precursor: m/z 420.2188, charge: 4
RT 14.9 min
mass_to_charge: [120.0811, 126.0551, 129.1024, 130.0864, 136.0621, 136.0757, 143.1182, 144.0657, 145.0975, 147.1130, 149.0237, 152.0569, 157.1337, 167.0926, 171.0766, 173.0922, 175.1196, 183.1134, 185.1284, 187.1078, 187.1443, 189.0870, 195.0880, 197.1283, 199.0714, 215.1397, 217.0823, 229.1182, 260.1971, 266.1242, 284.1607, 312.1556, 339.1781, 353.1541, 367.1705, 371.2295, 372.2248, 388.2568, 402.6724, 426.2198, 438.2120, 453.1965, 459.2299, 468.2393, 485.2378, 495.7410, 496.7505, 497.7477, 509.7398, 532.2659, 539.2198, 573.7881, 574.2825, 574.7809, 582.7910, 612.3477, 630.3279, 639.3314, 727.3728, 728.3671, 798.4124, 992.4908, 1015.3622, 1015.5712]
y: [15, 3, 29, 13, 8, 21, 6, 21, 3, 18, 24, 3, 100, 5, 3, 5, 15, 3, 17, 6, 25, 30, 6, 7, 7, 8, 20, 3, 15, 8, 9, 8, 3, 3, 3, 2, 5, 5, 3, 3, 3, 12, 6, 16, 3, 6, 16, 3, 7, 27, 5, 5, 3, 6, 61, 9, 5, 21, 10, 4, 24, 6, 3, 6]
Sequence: AIDTITAGHADSHQLK (99%)
Modifications: none
Molecular formula: C71H116N22O25
Calculated mass: 1676.8482 Da
Mass error: -1.3 ppm
Intensity explained: 72%
Bonds covered: 12 of 15
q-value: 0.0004
Protein match: Amino acid transporter (CCNA_00435, A0A0H3C3Q5)
Organism: Caulobacter vibrioides
Measured neutral mass: 1676.846 Da
Annotated peaks: 147.1130 y1, 260.1971 y2, 388.2568 y3, 612.3477 y5, 727.3728 y6, 798.4124 y7, 468.2393 y8(2+), 992.4908 y9, 496.7505 y9(2+), 532.2659 y10(2+), 582.7910 y11(2+), 639.3314 y12(2+), 185.1284 b2, 129.1024 y1-H2O, 130.0864 y1-NH3, 371.2295 y3-NH3, 459.2299 y8-H2O(2+), 573.7881 y11-H2O(2+), 574.2825 y11-NH3(2+), 630.3279 y12-H2O(2+), 157.1337 a2, 145.0975 int. TA-CO, 167.0926 int. GH-CO, 173.0922 int. TA, 187.1443 int. TI-CO, 189.0870 int. DT-CO, 195.0880 int. GH, 197.1283 int. TI-H2O, 199.0714 int. DT-H2O, 215.1397 int. TI, 217.0823 int. DT, 229.1182 int. ID, 266.1242 int. HQ, 353.1541 int. SHQ, 367.1705 int. TAGH

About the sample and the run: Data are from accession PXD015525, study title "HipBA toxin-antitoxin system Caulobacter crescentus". The sample analysed here came from Caulobacter vibrioides NA1000. The study examines three hipBA toxin-antitoxin modules in Caulobacter crescentus and their role in antibiotic persistence and phosphorylation of aminoacyl-tRNA synthetases. These runs are an initial phosphoproteome of unstressed wild-type NA1000 in exponential growth, analysed as strong cation exchange fractions enriched for phosphopeptides. Sample details: strain: NA1000; material: cells; genotype: wild type; time: exponential phase; medium: PYE; extract: SCX fraction, IMAC phosphopeptide enrichment. The proteins had been digested by trypsin. Instrument: Q Exactive (fragmentation by HCD).